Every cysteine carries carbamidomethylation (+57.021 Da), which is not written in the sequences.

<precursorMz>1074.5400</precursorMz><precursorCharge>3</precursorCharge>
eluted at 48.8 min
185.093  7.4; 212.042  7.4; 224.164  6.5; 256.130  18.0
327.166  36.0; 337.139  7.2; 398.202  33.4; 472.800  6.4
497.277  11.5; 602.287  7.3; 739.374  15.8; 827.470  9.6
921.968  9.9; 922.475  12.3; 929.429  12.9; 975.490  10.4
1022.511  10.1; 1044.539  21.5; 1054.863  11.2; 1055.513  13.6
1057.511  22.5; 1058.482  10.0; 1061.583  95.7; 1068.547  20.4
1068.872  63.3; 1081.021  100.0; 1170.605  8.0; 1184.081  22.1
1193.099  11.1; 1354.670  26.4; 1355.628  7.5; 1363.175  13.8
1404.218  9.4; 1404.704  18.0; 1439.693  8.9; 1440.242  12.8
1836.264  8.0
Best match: (ac)-AAAAAVGNAVPCGARPCGVRPDGQPKPGPQPR (90%)
Formula: C135H221N47O41S2; Calculated monoisotopic mass: 3220.6095 Da; Bond coverage: 9 of 31; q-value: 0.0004; Residues whose order the peaks leave open: A1-A2, G7-A9, V10-R15, P16-D22, G23-G28, P29-R32
Fragment annotation:
185.093  7.4 [b2+]; 212.042  7.4 [?]; 224.164  6.5 [?]; 256.130  18.0 [b3+]
327.166  36.0 [b4+]; 337.139  7.2 [?]; 398.202  33.4 [b5+]; 472.800  6.4 [?]
497.277  11.5 [b6+]; 602.287  7.3 [?]; 739.374  15.8 [b9+]; 827.470  9.6 [?]
921.968  9.9 [y17++]; 922.475  12.3 [y17++ isotope]; 929.429  12.9 [?]; 975.490  10.4 [?]
1022.511  10.1 [?]; 1044.539  21.5 [?]; 1054.863  11.2 [?]; 1055.513  13.6 [?]
1057.511  22.5 [?]; 1058.482  10.0 [?]; 1061.583  95.7 [y10+]; 1068.547  20.4 [precursor-H2O+++]
1068.872  63.3 [precursor-NH3+++]; 1081.021  100.0 [b22++]; 1170.605  8.0 [?]; 1184.081  22.1 [y22-NH3++]
1193.099  11.1 [?]; 1354.670  26.4 [b28-NH3++]; 1355.628  7.5 [?]; 1363.175  13.8 [b28++]
1404.218  9.4 [y27-NH3++]; 1404.704  18.0 [?]; 1439.693  8.9 [?]; 1440.242  12.8 [?]
1836.264  8.0 [?]

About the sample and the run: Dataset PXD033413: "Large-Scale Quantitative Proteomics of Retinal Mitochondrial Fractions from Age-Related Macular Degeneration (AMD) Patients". Sample organism: Homo sapiens. Sample conditions: material: retinal pigment epithelium, organelle-enriched fraction; clinical group: early AMD (Minnesota Grading System stage 2). The sample was digested using trypsin. Run on Orbitrap Fusion Lumos.